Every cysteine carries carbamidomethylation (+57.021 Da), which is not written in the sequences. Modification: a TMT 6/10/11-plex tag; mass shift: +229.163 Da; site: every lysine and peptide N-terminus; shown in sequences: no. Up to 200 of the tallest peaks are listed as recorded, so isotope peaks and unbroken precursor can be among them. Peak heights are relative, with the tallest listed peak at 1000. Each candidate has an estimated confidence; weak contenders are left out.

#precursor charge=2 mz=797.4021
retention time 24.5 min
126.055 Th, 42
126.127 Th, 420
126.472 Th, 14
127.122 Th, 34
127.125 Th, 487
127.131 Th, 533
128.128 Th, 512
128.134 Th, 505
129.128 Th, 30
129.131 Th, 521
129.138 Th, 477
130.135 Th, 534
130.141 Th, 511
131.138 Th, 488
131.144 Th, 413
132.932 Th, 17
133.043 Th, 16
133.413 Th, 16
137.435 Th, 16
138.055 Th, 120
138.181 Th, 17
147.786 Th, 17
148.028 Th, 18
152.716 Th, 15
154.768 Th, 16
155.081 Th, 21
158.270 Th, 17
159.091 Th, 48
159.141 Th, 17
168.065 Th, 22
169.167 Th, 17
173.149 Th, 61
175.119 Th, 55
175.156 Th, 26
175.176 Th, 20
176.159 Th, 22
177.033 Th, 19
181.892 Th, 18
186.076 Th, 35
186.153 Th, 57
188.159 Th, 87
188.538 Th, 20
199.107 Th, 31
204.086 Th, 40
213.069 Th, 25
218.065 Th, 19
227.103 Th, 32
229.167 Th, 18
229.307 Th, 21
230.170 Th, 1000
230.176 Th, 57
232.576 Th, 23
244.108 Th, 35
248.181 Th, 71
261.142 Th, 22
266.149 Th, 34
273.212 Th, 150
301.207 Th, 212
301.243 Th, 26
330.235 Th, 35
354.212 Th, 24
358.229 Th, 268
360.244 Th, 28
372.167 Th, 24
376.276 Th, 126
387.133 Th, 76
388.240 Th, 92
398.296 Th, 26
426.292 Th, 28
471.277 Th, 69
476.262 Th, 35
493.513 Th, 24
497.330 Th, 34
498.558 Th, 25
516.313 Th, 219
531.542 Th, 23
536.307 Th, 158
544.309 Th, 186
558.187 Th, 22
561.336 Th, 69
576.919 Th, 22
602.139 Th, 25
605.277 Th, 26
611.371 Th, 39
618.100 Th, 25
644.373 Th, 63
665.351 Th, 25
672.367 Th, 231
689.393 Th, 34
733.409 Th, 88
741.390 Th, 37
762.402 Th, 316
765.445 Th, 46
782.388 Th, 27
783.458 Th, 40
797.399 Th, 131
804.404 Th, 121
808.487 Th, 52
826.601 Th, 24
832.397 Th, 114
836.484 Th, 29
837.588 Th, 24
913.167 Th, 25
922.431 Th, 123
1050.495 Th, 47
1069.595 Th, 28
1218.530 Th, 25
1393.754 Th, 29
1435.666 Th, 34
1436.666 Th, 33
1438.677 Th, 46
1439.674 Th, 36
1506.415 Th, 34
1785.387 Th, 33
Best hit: AGWQCPECK
Chance of being right: 0.99
Modified residues: only the fixed ones
Elemental formula: C63[13C]8H110N16[15N]2O19S2
Monoisotopic mass: 1592.7845 Da
Error: +3.2 ppm
Matched intensity: 78%
Backbone bonds with an ion: 8 of 8
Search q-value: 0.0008
Fragment matches: 126.13 [reporter ion] | 127.12 [reporter ion] | 127.13 [reporter ion] | 127.13 [reporter ion] | 128.13 [reporter ion] | 128.13 [reporter ion] | 129.13 [reporter ion] | 129.13 [reporter ion] | 129.14 [reporter ion] | 130.14 [reporter ion] | 130.14 [reporter ion] | 131.14 [reporter ion] | 131.14 [reporter ion] | 133.04 [immonium C(cam)] | 159.09 [immonium W] | 230.17 [tag ion] | 273.21 [a1] | 301.21 [b1] | 330.24 [a2] | 358.23 [b2] | 372.17 [int GWQ] | 376.28 [y1] | 387.13 [int CPE] | 516.31 [a3] | 536.31 [y2] | 544.31 [b3] | 644.37 [a4] | 665.35 [y3] | 672.37 [b4] | 762.40 [y4] | 797.40 [prec(2+)] | 804.40 [a5] | 832.40 [b5] | 922.43 [y5] | 1050.50 [y6] | 1218.53 [b8]

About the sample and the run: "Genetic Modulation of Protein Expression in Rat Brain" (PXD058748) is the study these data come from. Organism of origin: Rattus norvegicus. Digestion protease: trypsin. Instrument: Orbitrap Fusion (fragmentation by HCD).